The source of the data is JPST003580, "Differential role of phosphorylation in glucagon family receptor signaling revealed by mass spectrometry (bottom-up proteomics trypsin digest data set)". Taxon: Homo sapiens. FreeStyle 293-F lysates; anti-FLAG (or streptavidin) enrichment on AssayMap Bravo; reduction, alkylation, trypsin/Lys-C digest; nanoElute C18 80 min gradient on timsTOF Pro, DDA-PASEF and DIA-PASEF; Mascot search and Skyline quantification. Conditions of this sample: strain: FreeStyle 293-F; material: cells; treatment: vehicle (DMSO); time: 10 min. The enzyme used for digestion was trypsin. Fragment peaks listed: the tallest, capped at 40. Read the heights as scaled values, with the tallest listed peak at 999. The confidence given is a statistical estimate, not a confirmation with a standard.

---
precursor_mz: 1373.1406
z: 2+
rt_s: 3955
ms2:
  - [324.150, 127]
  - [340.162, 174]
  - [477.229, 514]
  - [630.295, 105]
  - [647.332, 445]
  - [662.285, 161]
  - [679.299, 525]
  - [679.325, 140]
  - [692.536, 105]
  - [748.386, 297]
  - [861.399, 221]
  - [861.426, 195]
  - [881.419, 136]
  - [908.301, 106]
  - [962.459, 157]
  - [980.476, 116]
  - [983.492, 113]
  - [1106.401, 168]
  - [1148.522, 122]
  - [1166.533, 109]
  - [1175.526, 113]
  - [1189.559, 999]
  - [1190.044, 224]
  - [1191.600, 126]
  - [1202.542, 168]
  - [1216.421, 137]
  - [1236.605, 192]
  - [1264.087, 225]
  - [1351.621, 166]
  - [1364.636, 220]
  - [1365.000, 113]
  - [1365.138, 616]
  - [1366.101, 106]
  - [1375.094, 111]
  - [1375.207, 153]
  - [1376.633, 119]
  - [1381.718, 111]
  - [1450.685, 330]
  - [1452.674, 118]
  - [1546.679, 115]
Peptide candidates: {"[Carbamidomethyl]-YFPDVTVTWEVDGTTQTTGIENSK": "40%"}
Neutral mass: 2744.267 Da
Labelled peaks:
340.162,a2
477.229,y4
630.295,y6-17
647.332,y6
679.299,b5
748.386,y7
861.426,b7-18
962.459,b8-18
980.476,b8
983.492,y18^2
1148.522,b9-18
1166.533,b9
1189.559,y22^2
1236.605,y12
1351.621,y13
1364.636,prec-17^2
1365.138,prec-17^2+i
1376.633,b11-18
1450.685,y14